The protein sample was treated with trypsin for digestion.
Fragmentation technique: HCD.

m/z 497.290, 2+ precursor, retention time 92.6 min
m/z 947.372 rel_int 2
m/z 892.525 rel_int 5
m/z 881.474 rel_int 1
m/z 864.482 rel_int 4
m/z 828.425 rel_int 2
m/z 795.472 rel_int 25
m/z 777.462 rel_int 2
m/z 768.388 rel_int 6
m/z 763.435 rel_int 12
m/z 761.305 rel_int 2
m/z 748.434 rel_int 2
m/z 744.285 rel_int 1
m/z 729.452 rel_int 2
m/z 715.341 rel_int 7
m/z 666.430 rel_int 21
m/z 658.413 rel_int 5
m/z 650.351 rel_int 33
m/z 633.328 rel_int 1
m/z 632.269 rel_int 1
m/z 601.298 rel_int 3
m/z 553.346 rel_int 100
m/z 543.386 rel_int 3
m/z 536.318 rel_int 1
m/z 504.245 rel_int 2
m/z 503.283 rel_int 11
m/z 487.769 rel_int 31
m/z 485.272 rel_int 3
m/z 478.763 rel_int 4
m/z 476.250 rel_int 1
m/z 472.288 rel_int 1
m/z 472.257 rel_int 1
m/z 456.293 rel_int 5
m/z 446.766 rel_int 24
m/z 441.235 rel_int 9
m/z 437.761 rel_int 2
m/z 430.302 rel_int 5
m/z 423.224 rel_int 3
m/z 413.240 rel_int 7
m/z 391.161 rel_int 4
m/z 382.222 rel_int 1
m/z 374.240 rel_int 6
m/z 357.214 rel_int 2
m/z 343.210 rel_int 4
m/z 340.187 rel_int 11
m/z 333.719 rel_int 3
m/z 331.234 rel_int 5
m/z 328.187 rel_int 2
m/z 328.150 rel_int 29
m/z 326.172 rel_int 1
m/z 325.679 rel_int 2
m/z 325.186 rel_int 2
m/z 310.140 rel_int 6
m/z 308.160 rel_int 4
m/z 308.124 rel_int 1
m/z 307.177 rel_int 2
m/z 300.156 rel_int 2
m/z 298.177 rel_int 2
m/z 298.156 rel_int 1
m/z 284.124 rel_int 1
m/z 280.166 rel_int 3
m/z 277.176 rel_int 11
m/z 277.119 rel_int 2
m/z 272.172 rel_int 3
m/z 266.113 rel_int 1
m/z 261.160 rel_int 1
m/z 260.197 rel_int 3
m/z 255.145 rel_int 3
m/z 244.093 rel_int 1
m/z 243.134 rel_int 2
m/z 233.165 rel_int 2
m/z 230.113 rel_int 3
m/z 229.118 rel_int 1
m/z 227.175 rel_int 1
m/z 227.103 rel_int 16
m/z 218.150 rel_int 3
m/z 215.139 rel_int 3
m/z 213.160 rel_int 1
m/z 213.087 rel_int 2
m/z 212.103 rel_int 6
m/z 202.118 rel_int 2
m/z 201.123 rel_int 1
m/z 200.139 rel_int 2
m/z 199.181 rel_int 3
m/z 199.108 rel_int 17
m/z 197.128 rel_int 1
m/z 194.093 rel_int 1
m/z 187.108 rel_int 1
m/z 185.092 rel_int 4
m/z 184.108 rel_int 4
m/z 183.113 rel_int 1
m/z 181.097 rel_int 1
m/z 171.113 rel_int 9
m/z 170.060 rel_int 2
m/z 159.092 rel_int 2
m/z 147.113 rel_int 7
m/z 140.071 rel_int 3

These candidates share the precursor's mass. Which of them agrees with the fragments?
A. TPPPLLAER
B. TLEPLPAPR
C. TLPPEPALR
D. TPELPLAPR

Final answer: D, TPELPLAPR.

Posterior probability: 99%
Marked peaks: 272.17 y2 +PR, 343.21 y3 +A, 456.29 y4 +L, 553.35 y5 +P, 277.18 y5++, 666.43 y6 +L, 333.72 y6++, 795.47 y7 +E, 892.53 y8 +P, 446.77 y8++, 199.11 b2 +TP, 328.15 b3 +E, 441.24 b4 +L, 255.15 y2-NH3, 536.32 y5-NH3, 777.46 y7-H2O, 437.76 y8-H2O++, 181.10 b2-H2O, 310.14 b3-H2O, 423.22 b4-H2O, 171.11 a2, 300.16 a3, 413.24 a4, 215.14 EL-CO internal, 227.10 PE internal, 243.13 EL internal, 340.19 PEL internal